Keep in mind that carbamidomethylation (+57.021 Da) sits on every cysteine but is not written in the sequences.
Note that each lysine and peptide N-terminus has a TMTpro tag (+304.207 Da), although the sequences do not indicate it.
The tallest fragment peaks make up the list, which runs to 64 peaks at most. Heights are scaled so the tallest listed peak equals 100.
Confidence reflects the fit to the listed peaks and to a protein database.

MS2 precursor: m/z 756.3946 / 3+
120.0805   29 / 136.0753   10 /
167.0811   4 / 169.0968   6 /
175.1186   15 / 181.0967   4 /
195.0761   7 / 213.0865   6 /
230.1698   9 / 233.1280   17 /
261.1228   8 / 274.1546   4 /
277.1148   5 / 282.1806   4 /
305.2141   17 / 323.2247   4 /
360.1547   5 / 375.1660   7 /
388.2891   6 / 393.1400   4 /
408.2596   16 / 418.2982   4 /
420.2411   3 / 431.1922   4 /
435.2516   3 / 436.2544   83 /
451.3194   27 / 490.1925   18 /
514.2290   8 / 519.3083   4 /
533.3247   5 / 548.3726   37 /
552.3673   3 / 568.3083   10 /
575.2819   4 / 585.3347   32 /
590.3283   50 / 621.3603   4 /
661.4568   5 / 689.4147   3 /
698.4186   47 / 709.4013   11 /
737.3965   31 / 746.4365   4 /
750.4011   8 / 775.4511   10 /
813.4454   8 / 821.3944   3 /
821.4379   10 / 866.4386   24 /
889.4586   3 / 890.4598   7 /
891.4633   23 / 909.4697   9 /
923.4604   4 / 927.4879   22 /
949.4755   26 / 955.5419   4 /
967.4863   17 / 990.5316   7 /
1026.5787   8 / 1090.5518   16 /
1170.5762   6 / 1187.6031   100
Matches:
- MPGFETIPYNDLPALER (confidence 99%)
Formula: C97[13C]7H160N22[15N]2O30S
Theoretical neutral mass: 2266.1628 Da
Mass error: -0.4 ppm
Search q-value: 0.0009
Source protein: Ornithine aminotransferase, mitochondrial (Oat, P29758)
Position in protein: 201-217
Taxon: Mus musculus
Neutral mass: 2266.162 Da
Termini: one end was not made by the enzyme
Residues whose order the peaks leave open: P2-G3, P13-E16
Peak annotations: y10 at 1187.6031, b1 at 436.2544, b3 at 590.3283, y6 at 698.4186, y5 at 585.3347, b4 at 737.3965, F immonium at 120.0805, b6-H2O at 949.4755, b5 at 866.4386, y8 at 927.4879, internal PYND at 490.1925, cleaved tag at 305.2141, internal PY-CO at 233.1280, b6 at 967.4863, y9 at 1090.5518, a1 at 408.2596, y1 at 175.1186, a4 at 709.4013, y5-NH3 at 568.3083, Y immonium at 136.0753, y8-H2O at 909.4697, internal PY at 261.1228, y7 at 813.4454, internal PYN at 375.1660, y10-NH3 at 1170.5762, internal PA at 169.0968, internal PGFE at 431.1922, internal LPA at 282.1806, internal YND at 393.1400

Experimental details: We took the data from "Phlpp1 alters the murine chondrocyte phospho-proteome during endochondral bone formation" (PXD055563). Sample organism: Mus musculus. Recorded for this sample: material: chondrocytes; extract: total protein (unenriched); fraction: 05. The proteins underwent trypsin digestion. The mass spectrometer used for acquisition was Orbitrap Fusion Lumos.